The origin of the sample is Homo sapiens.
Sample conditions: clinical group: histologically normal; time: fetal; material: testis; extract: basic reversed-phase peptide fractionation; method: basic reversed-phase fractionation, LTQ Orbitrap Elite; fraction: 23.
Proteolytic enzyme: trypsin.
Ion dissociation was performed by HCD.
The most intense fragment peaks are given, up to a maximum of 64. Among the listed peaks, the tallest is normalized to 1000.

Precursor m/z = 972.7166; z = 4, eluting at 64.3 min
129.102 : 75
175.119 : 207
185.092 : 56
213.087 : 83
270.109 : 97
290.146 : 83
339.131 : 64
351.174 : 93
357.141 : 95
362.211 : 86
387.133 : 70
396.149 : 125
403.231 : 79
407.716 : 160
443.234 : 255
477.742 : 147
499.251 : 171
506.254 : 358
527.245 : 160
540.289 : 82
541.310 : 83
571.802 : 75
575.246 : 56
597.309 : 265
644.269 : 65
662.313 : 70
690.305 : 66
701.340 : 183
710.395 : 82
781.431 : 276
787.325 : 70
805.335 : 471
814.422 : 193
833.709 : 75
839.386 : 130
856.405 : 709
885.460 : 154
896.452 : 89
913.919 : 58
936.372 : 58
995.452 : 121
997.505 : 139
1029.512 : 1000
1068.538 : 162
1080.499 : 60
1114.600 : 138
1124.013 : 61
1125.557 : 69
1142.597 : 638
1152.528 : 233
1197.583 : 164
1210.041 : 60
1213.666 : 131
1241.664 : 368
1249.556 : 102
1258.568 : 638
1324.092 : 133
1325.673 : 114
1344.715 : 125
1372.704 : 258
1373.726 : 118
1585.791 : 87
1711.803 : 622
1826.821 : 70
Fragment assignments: 175.119 (y1+), 290.146 (y2+), 403.231 (y3+), 540.289 (y4+), 597.309 (y5+), 710.395 (y6+), 781.431 (y7+), 896.452 (y8+), 997.505 (y9+), 499.251 (y9++), 1068.538 (y10+), 1197.583 (y11+), 1325.673 (y12+), 1711.803 (y15+), 856.405 (y15++), 1826.821 (y16+), 913.919 (y16++), 995.452 (y17++), 1080.499 (y19++), 1124.013 (y20++), 1152.528 (y21++), 1210.041 (y22++), 1258.568 (y23++), 839.386 (y23+++), 1324.092 (y24++), 541.310 (b4+), 701.340 (b5+), 351.174 (b5++), 814.422 (b6+), 407.716 (b6++), 885.460 (b7+), 443.234 (b7++), 1029.512 (b9+), 1142.597 (b10+), 571.802 (b10++), 1241.664 (b11+), 1372.704 (b12+), 1249.556 (y23-H2O++), 477.742 (b8-H2O++), 506.254 (b9-H2O++), 1125.557 (b10-NH3+), 1114.600 (a10+), 1213.666 (a11+), 1344.715 (a12+), 185.092 (internal PD-CO), 213.087 (internal PD), 270.109 (internal PDG), 357.141 (internal PDGS), 387.133 (internal PC[+57.0215]E), 527.245 (internal PDGSGI), 644.269 (internal PC[+57.0215]EKE)
Possible identities:
1) [+43.0058]-RVLEC[+57.0215]LASGIVMPDGSGIYDPC[+57.0215]EKEATDAIGHLDR | 99%
Modifications: carbamylation on the N-terminus, carbamidomethylation on C5 and carbamidomethylation on C22
Elemental formula: C163H263N47O57S3
Matched intensity: 88%
Cleavages seen: 27 of 34
Taxon: Homo sapiens
Measured neutral mass: 3886.837 Da